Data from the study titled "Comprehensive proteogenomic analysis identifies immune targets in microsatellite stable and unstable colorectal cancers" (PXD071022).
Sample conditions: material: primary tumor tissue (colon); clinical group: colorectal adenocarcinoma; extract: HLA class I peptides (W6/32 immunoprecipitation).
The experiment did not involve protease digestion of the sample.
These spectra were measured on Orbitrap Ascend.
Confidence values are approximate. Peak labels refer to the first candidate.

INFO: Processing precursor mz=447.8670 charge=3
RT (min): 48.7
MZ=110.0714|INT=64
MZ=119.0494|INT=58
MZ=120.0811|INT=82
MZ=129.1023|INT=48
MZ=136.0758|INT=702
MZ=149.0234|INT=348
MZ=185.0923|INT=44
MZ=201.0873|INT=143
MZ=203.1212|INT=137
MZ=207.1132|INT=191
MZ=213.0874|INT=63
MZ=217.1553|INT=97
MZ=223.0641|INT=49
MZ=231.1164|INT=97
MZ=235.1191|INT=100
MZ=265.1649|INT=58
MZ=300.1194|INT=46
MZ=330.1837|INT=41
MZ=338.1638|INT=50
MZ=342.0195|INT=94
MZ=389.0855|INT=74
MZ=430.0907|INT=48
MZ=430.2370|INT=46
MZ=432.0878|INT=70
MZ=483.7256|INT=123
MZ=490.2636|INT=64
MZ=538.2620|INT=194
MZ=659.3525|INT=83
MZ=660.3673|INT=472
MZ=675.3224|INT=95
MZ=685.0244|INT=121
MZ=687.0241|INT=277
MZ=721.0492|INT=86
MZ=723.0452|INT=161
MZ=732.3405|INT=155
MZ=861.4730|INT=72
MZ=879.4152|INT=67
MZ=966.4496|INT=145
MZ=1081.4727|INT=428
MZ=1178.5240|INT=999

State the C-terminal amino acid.
A = alanine.

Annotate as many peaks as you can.
538.2620 [y4] | 675.3224 [y5] | 338.1638 [y5^2+] | 732.3405 [y6] | 879.4152 [y7] | 966.4496 [y8] | 483.7256 [y8^2+] | 1081.4727 [y9] | 1178.5240 [y10] | 201.0873 [y2-H2O] | 185.0923 [int. PD-CO] | 213.0874 [int. PD] | 300.1194 [int. PDS] | 110.0714 [H immonium] | 120.0811 [F immonium] | 136.0758 [Y immonium]

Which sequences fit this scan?
YPDSFGHYREA
Assignment confidence: firm
Not ruled out: none close

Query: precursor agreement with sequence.
The error is +0.5 ppm, given a calculated m/z of 447.8668.

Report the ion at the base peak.
The ion y10 gives the peak at m/z 1178.5240; it corresponds to the last 10 residues (PDSFGHYREA), charge 1+.